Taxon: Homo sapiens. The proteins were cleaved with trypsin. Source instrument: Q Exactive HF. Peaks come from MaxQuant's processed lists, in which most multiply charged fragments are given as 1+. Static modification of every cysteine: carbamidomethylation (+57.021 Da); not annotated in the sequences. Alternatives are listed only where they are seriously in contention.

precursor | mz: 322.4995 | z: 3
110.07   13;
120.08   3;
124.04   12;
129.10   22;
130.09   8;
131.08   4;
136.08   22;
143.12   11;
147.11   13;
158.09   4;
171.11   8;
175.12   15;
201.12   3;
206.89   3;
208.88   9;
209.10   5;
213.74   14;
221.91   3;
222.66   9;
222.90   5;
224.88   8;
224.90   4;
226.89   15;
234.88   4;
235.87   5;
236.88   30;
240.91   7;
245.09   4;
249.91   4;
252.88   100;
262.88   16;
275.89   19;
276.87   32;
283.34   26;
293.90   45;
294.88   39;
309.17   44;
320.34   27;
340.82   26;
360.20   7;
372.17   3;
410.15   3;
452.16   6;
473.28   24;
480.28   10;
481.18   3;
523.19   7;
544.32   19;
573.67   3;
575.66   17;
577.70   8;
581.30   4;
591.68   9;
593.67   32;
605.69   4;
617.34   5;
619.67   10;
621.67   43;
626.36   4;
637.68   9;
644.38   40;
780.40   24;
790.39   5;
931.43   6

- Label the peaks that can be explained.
  147.11 (y1 +K), 480.28 (y4 +AVY), 617.34 (y5 +H), 309.17 (y5++), 780.40 (y6 +Y), 129.10 (y1-H2O), 130.09 (y1-NH3), 158.09 (a2), 110.07 (H immonium), 136.08 (Y immonium)

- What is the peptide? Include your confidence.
  NAYHAVYK
Assignment confidence: 0.99

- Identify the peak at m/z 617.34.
  The ion y5 gives the peak at m/z 617.34; it corresponds to the last 5 residues (HAVYK), charge 1+.

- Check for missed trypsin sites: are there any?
  No, none.